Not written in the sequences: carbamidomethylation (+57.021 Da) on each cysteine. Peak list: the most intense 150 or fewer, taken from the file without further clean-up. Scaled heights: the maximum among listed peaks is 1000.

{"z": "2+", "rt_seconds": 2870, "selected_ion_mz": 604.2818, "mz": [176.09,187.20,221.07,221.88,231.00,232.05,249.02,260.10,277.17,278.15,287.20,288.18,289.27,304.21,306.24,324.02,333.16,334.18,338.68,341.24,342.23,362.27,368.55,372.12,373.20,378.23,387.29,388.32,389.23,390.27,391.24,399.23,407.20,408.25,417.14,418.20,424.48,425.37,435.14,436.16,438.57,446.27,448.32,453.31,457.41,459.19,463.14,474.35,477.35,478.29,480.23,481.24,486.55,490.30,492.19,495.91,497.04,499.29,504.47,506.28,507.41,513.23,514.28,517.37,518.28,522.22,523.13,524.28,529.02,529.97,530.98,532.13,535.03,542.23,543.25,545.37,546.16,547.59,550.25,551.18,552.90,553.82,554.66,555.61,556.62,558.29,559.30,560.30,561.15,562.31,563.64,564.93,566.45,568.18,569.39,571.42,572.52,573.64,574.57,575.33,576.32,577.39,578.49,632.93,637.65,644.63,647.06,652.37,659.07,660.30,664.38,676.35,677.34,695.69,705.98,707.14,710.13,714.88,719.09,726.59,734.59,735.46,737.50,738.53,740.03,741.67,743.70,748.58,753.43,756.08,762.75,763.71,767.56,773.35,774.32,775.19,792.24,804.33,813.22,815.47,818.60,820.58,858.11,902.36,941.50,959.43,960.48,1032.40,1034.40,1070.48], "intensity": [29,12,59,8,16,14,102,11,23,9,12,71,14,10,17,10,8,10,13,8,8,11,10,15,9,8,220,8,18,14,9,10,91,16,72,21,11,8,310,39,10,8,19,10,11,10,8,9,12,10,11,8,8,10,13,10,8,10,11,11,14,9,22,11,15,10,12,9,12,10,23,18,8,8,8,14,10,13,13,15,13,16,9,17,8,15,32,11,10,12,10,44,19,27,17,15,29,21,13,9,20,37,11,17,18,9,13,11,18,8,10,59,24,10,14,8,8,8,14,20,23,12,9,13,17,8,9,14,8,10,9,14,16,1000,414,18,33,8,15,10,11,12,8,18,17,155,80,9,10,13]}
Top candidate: FTGEPPSWMR
ID confidence: secure
Modified residues: none; Theoretical neutral mass: 1206.5492 Da; Intensity explained: 60%; Bond coverage: 4 of 9; Source protein: Cytochrome c oxidase subunit IV (TCDM_05015, V5BF65); Neutral mass: 1206.549 Da
Fragment annotation: 221.07 is a2; 249.02 is b2; 387.29 is y6^2; 407.20 is a4; 417.14 is b4-18; 418.20 is b4-18 isotope; 435.14 is b4; 436.16 is b4 isotope; 514.28 is b5-18; 530.98 is y9^2; 676.35 is y5; 677.34 is y5 isotope; 773.35 is y6; 774.32 is y6 isotope; 959.43 is y8; 960.48 is y8 isotope

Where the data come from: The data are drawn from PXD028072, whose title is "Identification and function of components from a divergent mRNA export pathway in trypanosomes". Origin (species): Trypanosoma cruzi Dm28c. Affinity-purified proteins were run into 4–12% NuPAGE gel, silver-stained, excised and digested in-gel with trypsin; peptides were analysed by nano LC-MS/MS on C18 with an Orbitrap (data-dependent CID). Recorded for this sample: strain: Dm28c; genotype: wild type. Cleaved with trypsin. Note that the instrument was LTQ Orbitrap XL ETD. Fragment m/z values are accurate only to about 0.5.